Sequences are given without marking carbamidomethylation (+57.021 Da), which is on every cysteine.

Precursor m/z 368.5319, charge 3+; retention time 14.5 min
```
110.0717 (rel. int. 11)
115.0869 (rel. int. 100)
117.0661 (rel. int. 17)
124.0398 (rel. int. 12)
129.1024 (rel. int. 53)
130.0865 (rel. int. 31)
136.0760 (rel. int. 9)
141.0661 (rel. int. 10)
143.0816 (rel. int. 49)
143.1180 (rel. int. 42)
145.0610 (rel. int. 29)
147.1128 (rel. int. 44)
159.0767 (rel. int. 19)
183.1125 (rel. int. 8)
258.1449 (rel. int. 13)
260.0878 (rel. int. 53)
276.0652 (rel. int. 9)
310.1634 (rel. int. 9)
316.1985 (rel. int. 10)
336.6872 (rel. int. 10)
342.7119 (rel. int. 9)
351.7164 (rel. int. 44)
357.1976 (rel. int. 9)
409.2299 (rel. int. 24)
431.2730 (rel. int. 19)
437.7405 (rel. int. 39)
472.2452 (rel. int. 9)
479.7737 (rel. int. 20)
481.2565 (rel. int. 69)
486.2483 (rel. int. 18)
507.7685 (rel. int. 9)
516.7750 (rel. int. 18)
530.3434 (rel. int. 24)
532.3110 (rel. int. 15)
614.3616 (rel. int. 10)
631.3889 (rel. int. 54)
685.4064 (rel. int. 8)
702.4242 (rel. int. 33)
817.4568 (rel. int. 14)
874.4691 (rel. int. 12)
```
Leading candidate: AASGDATVRQK (0.99)
Modifications: none
Chemical formula: C44H78N16O17
Intensity explained: 81%
Backbone bonds with an ion: 9 of 10
Observed mass: 1102.574 Da
Order taken from the database: R9-Q10
Assignments:
- a2, 115.0869
- y9^2, 481.2565
- y5, 631.3889
- y1-H2O, 129.1024
- int SGD, 260.0878
- b2, 143.0816
- y1, 147.1128
- y6^2, 351.7164
- y8^2, 437.7405
- y6, 702.4242
- y1-NH3, 130.0865
- int SG, 145.0610
- y4, 530.3434
- y7^2, 409.2299
- int AS, 159.0767
- y3, 431.2730
- y10^2, 516.7750
- int SG-CO, 117.0661
- y7, 817.4568
- y2-NH3, 258.1449
- y8, 874.4691
- y5^2, 316.1985
- y5-NH3, 614.3616
- int AS-H2O, 141.0661
- y10-H2O^2, 507.7685
- y6-H2O^2, 342.7119

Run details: Sample: Homo sapiens. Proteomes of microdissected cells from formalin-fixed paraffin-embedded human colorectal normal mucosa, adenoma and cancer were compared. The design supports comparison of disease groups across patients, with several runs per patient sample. The sample: material: colorectal tissue, microdissected cells (FFPE); clinical group: adenoma. Which fragmentation method? HCD.